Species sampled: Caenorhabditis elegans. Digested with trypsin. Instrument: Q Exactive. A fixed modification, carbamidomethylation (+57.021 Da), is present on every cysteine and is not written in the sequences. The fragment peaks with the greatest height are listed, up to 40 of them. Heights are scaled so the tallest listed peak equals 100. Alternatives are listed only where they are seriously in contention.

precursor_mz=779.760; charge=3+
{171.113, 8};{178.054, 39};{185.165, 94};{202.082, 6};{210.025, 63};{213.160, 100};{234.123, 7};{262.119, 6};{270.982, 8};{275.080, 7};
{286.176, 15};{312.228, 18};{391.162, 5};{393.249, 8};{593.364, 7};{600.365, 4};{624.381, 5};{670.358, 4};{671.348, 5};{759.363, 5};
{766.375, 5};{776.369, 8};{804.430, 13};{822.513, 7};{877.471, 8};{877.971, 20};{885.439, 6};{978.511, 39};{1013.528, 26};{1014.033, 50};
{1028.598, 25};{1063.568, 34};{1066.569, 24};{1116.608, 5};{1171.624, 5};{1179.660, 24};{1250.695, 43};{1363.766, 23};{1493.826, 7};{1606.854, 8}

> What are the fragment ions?
393.249 -> y3 +FVK | 593.364 -> y5 +TV | 822.513 -> y7 +TK | 1066.569 -> y9 +DE | 1179.660 -> y10 +L | 1250.695 -> y11 +A | 1363.766 -> y12 +I | 1606.854 -> y14 +NE | 877.471 -> y15++ +F | 1013.528 -> y18++ +ASN | 213.160 -> b2 +VL | 312.228 -> b3 +V | 185.165 -> a2 | 171.113 -> VA internal | 202.082 -> SN internal | 234.123 -> NF-CO internal | 262.119 -> NF internal | 391.162 -> FNE internal | 1014.033 -> y18++ M+1

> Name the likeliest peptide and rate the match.
1) VLVASNFNEIALDETKTVFVK (99%)